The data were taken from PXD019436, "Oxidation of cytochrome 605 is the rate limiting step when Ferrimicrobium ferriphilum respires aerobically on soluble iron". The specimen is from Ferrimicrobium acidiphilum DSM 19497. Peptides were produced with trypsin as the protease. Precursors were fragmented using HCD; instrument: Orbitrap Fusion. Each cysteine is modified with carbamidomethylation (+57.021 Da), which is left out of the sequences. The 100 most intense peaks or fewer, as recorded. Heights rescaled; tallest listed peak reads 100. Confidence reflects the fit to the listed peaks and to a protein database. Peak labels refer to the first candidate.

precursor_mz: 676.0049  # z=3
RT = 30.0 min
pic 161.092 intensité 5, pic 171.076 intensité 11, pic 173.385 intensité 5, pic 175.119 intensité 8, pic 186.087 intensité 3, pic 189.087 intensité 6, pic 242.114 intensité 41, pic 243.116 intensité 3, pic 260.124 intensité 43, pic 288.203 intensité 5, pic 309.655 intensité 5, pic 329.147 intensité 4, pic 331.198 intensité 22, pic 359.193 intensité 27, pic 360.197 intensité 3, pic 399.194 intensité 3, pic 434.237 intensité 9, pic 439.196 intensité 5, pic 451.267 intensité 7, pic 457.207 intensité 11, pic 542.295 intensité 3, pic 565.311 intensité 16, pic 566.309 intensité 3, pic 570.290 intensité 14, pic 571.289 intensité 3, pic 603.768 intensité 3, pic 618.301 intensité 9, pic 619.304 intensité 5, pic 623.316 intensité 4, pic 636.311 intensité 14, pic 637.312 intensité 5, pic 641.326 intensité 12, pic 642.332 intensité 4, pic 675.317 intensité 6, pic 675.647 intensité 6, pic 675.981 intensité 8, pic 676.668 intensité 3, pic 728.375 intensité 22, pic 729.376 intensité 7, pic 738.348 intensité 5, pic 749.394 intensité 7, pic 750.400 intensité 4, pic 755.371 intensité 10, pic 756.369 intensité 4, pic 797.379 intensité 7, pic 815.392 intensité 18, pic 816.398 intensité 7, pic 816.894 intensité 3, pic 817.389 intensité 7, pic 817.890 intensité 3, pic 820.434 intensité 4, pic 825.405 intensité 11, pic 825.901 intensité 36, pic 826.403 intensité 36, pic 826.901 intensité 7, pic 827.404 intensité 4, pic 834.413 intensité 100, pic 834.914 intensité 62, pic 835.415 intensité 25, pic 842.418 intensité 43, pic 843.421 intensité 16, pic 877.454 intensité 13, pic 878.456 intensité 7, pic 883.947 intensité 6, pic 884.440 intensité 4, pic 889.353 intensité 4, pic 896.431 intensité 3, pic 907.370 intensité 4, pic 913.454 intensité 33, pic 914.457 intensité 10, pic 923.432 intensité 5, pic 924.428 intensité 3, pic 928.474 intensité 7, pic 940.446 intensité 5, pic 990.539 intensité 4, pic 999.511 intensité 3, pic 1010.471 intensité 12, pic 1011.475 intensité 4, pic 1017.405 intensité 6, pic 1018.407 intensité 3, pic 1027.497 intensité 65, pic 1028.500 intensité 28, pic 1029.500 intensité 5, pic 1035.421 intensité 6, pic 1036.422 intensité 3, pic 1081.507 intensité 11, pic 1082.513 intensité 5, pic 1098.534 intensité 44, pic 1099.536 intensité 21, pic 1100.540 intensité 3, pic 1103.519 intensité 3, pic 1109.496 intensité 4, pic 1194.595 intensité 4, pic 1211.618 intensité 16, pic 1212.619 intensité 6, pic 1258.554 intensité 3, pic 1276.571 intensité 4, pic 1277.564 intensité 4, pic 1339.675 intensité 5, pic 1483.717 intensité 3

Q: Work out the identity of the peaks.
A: 161.092 a2, 171.076 b2-18, 175.119 y1, 186.087 int(AN), 189.087 b2, 242.114 b3-18, 243.116 b3-18 iso1, 260.124 b3, 288.203 y2, 329.147 int(PSGS), 331.198 a4, 359.193 b4, 360.197 b4 iso1, 434.237 y3-17, 451.267 y3, 457.207 int(PSGSQ), 565.311 y4, 566.309 y4 iso1, 570.290 int(PSGSQL), 571.289 int(PSGSQL) iso1, 728.375 y5, 729.376 y5 iso1, 797.379 b9-18, 815.392 b9, 816.398 b9 iso1, 825.901 y15-17^2+, 826.403 y15-17^2+ iso1, 826.901 y15-17^2+ iso2, 827.404 y15-17^2+ iso3, 834.413 y15^2+, 834.914 y15^2+ iso1, 835.415 y15^2+ iso2, 842.418 y6, 843.421 y6 iso1, 883.947 y16^2+, 896.431 y7-17, 913.454 y7, 914.457 y7 iso1, 928.474 b10, 999.511 b11, 1010.471 y8-17, 1011.475 y8-17 iso1, 1027.497 y8, 1028.500 y8 iso1, 1029.500 y8 iso2, 1081.507 y9-17, 1082.513 y9-17 iso1, 1098.534 y9, 1099.536 y9 iso1, 1100.540 y9 iso2, 1194.595 y10-17, 1211.618 y10, 1212.619 y10 iso1, 1339.675 y11

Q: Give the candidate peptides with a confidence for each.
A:
1) TSAVPSGSQLANANYNYIR 99%